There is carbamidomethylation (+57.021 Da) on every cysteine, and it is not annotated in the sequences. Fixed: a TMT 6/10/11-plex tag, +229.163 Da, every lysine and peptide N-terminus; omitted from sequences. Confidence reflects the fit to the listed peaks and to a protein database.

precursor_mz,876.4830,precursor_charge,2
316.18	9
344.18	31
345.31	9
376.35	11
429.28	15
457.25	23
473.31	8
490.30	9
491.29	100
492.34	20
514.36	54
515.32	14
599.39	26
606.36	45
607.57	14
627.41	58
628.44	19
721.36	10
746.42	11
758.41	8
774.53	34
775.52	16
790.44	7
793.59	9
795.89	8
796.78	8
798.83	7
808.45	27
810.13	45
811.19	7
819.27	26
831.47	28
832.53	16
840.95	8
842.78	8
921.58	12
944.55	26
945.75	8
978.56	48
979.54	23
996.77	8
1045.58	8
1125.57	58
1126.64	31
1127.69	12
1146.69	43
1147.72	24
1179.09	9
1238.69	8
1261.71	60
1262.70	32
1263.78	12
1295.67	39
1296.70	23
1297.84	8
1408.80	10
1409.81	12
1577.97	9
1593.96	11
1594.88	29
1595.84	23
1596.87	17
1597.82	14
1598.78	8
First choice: NLGIFGLSDDKD, probability 0.99
PTMs: only the fixed ones
Calculated monoisotopic mass: 1750.9507 Da
Precursor error: +0.4 ppm
Bonds covered: 11 of 11
From protein: Uncharacterized protein (PCAL00307_LOCUS2773, A0A7S4E3K9)
Taxon: Pelagomonas calceolata
Residues the ladder does not order: none
Fragment ions:
316.18 → a1
344.18 → b1
429.28 → a2
457.25 → b2
473.31 → y2-H2O
491.29 → y2
492.34 → y2+i
514.36 → b3
515.32 → b3+i
599.39 → a4
606.36 → y3
627.41 → b4
628.44 → b4+i
721.36 → y4
746.42 → a5
774.53 → b5
775.52 → b5+i
790.44 → y5-H2O
808.45 → y5
810.13 → b11^2
831.47 → b6
832.53 → b6+i
921.58 → y6
944.55 → b7
978.56 → y7
979.54 → y7+i
1125.57 → y8
1126.64 → y8+i
1146.69 → b9
1147.72 → b9+i
1238.69 → y9
1261.71 → b10
1262.70 → b10+i
1295.67 → y10
1296.70 → y10+i
1408.80 → y11

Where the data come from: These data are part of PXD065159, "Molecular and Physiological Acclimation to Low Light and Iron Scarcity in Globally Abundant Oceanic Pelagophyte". The sample was sourced from Pelagomonas calceolata. Sample conditions: strain: CCMP1756; material: cells; medium: Aquil synthetic seawater; mixed conditions: iron replete, deplete and resupply at high and low light, day and night, plus pooled reference; fraction: 4. The protease used was trypsin. For these measurements the instrument was LTQ Orbitrap Velos and fragmentation was done by CID. Fragment masses are of low resolution, good to about 0.5 m/z.